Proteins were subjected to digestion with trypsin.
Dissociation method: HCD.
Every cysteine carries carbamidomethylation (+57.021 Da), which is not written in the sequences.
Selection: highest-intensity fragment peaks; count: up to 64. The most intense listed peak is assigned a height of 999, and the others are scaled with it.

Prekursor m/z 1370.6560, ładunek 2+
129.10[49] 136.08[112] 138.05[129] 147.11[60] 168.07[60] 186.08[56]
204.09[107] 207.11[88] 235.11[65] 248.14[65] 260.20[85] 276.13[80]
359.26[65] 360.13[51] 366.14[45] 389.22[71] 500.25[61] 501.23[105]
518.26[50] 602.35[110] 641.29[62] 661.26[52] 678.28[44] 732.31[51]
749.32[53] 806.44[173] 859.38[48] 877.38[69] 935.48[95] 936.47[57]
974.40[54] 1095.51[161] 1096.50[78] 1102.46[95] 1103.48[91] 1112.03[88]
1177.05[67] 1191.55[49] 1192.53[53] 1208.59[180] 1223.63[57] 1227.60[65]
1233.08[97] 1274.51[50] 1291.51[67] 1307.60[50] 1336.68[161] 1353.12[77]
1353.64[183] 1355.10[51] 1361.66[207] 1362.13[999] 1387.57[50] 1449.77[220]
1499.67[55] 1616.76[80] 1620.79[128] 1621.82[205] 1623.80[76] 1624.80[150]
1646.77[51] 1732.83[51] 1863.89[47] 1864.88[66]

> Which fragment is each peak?
147.11 → y1
260.20 → y2
359.26 → y3
602.35 → y5
806.44 → y7
935.48 → y8
1095.51 → y9
1208.59 → y10
1336.68 → y11
1449.77 → y12
1621.82 → y14
1863.89 → y16
1112.03 → y19(2+)
1233.08 → y21(2+)
276.13 → b2
389.22 → b3
518.26 → b4
678.28 → b5
749.32 → b6
877.38 → b7
1291.51 → b11
1191.55 → b20(2+)
129.10 → y1-H2O
1732.83 → y15-NH3
500.25 → b4-H2O
501.23 → b4-NH3
661.26 → b5-NH3
732.31 → b6-NH3
859.38 → b7-H2O
974.40 → b8-NH3
1102.46 → b9-NH3
1274.51 → b11-NH3
1387.57 → b12-NH3
248.14 → a2
1361.66 → precursor-H2O(2+)
1362.13 → precursor-NH3(2+)
360.13 → internal-CAQ
1864.88 → y16 isotope

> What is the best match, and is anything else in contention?
1. QFLECAQNQGDIKLCEGFNEVLK [0.99]

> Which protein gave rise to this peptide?
Coiled-coil-helix-coiled-coil-helix domain-containing protein 2 (CHCHD2, Q9Y6H1), residues 120 to 142.

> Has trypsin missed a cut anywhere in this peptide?
1, on the C-terminal side of K13.